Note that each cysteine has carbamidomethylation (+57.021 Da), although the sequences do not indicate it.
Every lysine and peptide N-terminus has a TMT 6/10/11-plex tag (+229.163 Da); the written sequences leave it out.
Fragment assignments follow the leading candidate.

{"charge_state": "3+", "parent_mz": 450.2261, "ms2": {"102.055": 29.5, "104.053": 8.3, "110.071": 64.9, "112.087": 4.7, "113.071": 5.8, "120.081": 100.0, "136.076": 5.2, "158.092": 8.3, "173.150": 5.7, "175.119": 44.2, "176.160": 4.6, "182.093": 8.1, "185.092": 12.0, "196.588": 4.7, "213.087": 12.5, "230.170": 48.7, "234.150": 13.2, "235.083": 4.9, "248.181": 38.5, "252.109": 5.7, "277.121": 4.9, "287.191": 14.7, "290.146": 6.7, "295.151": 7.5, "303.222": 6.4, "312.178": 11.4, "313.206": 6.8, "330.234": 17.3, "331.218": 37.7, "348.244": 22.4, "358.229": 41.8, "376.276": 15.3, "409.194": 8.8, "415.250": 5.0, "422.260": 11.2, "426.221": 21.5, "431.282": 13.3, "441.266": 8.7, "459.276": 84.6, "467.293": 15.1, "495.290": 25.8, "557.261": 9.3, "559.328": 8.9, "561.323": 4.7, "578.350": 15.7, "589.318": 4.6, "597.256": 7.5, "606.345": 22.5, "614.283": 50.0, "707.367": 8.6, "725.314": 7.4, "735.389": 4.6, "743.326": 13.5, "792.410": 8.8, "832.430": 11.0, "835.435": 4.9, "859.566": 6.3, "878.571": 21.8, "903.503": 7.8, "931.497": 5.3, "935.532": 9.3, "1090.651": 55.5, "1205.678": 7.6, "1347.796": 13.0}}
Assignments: 175.119 [y1 +R], 312.178 [y2 +H], 426.221 [y3 +N], 557.261 [y4 +M], 614.283 [y5 +G], 743.326 [y6 +E], 331.218 [b1 +T], 459.276 [b2 +Q], 606.345 [b3 +F], 735.389 [b4 +E], 792.410 [b5 +G], 158.092 [y1-NH3], 295.151 [y2-NH3], 409.194 [y3-NH3], 597.256 [y5-NH3], 725.314 [y6-H2O], 441.266 [b2-H2O], 589.318 [b3-NH3], 303.222 [a1], 431.282 [a2], 578.350 [a3], 252.109 [int NH], 102.055 [immonium E], 104.053 [immonium M], 110.071 [immonium H], 112.087 [immonium R-NH3], 120.081 [immonium F], 230.170 [cleaved tag]
Leading candidate: TQFEGMNHR, probability 99%
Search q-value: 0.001
Neutral mass: 1347.656 Da
Residues the ladder does not order: none

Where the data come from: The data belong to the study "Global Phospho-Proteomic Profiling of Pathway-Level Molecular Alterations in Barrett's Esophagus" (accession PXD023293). The sample was taken from Homo sapiens. The proteins were cleaved with trypsin. Instrument = Q Exactive HF-X. These are deconvoluted peaks, so an ion of higher charge, the precursor included, can appear at its 1+ m/z.